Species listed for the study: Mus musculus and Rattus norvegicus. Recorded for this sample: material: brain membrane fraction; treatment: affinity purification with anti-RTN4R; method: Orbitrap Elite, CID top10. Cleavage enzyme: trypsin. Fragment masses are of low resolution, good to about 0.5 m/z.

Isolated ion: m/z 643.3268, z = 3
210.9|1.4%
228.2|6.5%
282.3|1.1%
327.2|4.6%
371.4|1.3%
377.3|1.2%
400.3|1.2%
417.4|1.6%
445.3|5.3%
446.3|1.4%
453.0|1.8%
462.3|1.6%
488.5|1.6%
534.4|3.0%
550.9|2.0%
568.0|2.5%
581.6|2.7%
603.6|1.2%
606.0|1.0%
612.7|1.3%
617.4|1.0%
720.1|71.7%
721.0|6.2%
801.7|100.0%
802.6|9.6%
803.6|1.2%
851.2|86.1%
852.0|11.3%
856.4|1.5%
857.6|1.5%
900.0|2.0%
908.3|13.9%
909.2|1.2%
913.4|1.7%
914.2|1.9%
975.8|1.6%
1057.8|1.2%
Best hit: INVYYNE(cam)AAGNKYVPR
ID confidence: likely
Competing matches: INVYYNEAAGNK(cam)YVPR, unlikely
Localization is not certain.
Observed mass: 1926.959 Da
Ion assignments under the best match:
y4+	534.4
y10++	581.6
y12++	720.1
y13++	801.7
y14++	851.2
y15++	908.3
b2+	228.2
b3+	327.2